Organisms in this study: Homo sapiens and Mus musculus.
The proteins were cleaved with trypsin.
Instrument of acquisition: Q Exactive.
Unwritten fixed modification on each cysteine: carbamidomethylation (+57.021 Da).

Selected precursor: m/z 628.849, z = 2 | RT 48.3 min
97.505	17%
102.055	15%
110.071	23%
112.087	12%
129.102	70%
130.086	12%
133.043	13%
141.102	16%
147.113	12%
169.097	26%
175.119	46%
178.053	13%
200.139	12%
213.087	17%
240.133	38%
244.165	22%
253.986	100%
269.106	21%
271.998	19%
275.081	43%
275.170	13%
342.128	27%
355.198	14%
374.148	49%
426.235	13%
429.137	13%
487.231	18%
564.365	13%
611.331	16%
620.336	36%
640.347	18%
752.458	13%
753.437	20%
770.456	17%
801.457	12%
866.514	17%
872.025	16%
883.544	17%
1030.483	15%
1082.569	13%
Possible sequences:
  CNVIITQPRR (highly likely, 90%)
Stretches of unproven order: C1-N2, I5-R9
Peak identities: {"y1": 175.119, "y6": 770.456, "y7": 883.544, "b2": 275.081, "b3": 374.148, "b4": 487.231, "b9": 1082.569, "y5-17": 640.347, "y6-18": 752.458, "y6-17": 753.437, "y7-17": 866.514, "a1": 133.043, "prec-17^2+": 620.336, "R-17 immonium": 112.087}